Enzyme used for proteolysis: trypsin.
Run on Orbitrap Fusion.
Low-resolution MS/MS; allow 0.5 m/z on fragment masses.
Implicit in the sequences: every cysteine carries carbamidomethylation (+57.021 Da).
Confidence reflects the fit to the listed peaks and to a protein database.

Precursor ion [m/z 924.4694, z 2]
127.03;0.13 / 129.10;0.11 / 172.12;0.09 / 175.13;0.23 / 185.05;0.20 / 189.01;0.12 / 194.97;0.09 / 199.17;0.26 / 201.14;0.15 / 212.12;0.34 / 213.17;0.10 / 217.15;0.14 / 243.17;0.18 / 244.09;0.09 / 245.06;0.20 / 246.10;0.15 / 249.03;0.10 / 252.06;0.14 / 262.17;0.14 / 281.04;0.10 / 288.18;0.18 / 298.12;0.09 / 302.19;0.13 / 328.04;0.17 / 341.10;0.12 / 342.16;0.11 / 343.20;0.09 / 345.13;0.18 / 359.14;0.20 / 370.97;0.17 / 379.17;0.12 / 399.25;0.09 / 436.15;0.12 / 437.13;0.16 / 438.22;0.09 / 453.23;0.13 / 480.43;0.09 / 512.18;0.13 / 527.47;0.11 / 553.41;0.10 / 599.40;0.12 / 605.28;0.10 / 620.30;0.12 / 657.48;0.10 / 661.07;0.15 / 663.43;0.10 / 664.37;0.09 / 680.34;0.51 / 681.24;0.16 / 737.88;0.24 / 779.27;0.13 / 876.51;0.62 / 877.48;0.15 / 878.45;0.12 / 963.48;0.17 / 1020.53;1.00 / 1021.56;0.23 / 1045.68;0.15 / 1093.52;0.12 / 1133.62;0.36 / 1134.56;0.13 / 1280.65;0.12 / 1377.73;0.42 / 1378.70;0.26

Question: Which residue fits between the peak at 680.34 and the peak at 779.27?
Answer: Gap: 98.93 | Match: valine (V) | Residue mass: 99.07

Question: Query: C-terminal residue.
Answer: Arginine, written R.

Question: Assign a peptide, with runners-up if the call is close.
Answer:
1. MGGAGPPFLGSPVPFGGFR - 99%

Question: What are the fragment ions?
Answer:
1020.53 y10
876.51 y8
680.34 y6
1377.73 y13
1133.62 y11
1378.70 y13 isotope
737.88 y14++
1021.56 y10 isotope
175.13 y1
963.48 y9
681.24 y6 isotope
877.48 y8 isotope
246.10 b3
453.23 b6-H2O
779.27 y7
1134.56 y11 isotope
436.15 y4
1280.65 y12
189.01 b2
379.17 y3

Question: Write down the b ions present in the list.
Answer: b2 and b3.

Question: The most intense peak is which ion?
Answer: Peak at m/z 1020.53, assigned y10: the last 10 residues (GSPVPFGGFR), charge 1+.

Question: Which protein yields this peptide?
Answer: Pygopus 2 (Pygo2, F7FJP2), residues 87 to 105.

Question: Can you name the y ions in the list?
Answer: y1, y3, y4, y6, y7, y8, y9, y10, y11, y12, y13 and y14.